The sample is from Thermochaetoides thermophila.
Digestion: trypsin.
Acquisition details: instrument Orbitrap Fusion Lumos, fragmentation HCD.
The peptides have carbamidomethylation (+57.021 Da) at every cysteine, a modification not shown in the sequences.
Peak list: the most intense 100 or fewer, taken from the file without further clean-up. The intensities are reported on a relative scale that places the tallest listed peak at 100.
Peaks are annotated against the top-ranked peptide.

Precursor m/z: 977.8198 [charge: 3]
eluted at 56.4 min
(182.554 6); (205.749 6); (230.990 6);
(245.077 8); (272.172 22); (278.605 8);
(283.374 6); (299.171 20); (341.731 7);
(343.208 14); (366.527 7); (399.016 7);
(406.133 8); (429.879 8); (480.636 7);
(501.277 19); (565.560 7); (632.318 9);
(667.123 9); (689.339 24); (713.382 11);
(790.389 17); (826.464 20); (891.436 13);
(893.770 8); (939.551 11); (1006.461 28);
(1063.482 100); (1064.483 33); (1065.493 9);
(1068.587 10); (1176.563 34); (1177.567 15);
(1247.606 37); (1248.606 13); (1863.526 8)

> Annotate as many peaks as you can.
y(2) +PR = 272.172, y(3) +A = 343.208, y(5) +GT = 501.277, y(6) +M = 632.318, y(7) +G = 689.339, y(8) +T = 790.389, y(9) +T = 891.436, y(10) +D = 1006.461, y(11) +G = 1063.482, y(12) +L = 1176.563, y(13) +A = 1247.606, b(3) +VAQ = 299.171, b(7) = 713.382, b(8) +L = 826.464, b(9) +L = 939.551, b(10) +E = 1068.587, DE internal = 245.077, y(11)+i = 1064.483, y(11)+2i = 1065.493, y(12)+i = 1177.567, y(13)+i = 1248.606

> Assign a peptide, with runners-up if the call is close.
VAQIATELLEMGADEIALGDTTGMGTAPR [firm]

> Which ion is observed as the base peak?
m/z 1063.482 is identified as y(11), representing the last 11 residues (GDTTGMGTAPR), charge 1+.

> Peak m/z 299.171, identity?
That's b(3) at m/z 299.171, in other words the first 3 residues (VAQ), charge 1+.

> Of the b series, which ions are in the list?
b3, b7, b8, b9 and b10.

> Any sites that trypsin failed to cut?
No.